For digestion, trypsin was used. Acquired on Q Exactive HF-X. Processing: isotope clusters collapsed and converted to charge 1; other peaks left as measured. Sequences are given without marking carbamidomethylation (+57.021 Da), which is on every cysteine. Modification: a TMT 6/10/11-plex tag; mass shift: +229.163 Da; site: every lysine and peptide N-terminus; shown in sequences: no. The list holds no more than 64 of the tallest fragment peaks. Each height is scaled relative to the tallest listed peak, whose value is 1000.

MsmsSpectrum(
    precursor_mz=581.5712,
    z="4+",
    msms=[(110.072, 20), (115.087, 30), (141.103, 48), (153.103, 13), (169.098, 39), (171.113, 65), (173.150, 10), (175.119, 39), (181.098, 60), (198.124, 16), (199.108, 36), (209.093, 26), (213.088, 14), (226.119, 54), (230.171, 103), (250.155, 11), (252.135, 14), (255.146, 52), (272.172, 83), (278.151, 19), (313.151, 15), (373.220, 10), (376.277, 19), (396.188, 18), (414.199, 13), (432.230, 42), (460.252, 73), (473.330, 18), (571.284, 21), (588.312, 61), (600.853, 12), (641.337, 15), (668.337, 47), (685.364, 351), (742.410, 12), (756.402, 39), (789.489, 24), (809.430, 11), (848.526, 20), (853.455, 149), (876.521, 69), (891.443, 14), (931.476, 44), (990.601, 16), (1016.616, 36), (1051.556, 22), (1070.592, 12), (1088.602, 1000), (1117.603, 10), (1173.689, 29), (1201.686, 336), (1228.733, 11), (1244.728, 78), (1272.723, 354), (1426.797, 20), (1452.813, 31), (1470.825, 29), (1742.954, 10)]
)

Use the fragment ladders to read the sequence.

Precursor m/z 581.5712 at 4+ works out to 2322.256 Da neutral mass.

Series: y; read from: C-terminus; start: water plus a proton (19.018):
y1 175.119: +156.101 = R
y2 272.172: +97.053 = P
y3 373.220: +101.048 = T
y4 460.252: +87.032 = S
y5 588.312: +128.060 = Q
y6 685.364: +97.052 = P
y7 756.402: +71.038 = A
y8 853.455: +97.053 = P
y10 1051.556: +198.101 = a gap (could be P + T, in either order)
From the last y ion up to MH+: 1271.71 = a stretch of undetermined residues

Reading the b ions from the N-terminus, with a proton (1.007) as the start:
b2 432.230: +431.223 = a gap (could be A + M, or D + S, after taking off the terminal +229.16, in either order)
b3 789.489: +357.259 = K(+229.16)
b4 876.521: +87.032 = S
b6 1088.602: +212.081 = a gap (could be D + P, in either order)
b7 1201.686: +113.084 = L/I
b8 1272.723: +71.037 = A
b10 1470.825: +198.102 = a gap (could be P + T, in either order)

These singly charged ions give only part of the sequence: [gap 431.223]KS[gap 212.081]LA[gap 198.102]PAPQSTPR. L stands for leucine or isoleucine, which have the same mass.

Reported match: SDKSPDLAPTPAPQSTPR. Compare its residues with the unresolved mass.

431.223 = (tmt)-SD (calculated 431.222)
212.081 = PD (calculated 212.080)
198.102 = PT (calculated 198.100)
The whole peptide comes to 2322.259 Da, against 2322.256 measured.

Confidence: 99%
Fragment matches:
ion	m/z
b6+	1088.602
b8+	1272.723
y6+	685.364
b7+	1201.686
y8+	853.455
tag ion	230.171
y2+	272.172
a8+	1244.728
y4+	460.252
b4+	876.521
PT-CO internal	171.113
y5+	588.312
PT-H2O internal	181.098
PQ internal	226.119
y2-NH3+	255.146
AP-CO internal	141.103
y6-NH3+	668.337
b2+	432.230
AP internal	169.098
y1+	175.119
y7+	756.402
PT internal	199.108
b10-H2O+	1452.813
b10+	1470.825
a7+	1173.689
b3+	789.489
y10+	1051.556
y5-NH3+	571.284
a4+	848.526
PQ-CO internal	198.124
PQS internal	313.151
PD internal	213.088
PQST internal	414.199
b6-H2O+	1070.592
y3+	373.220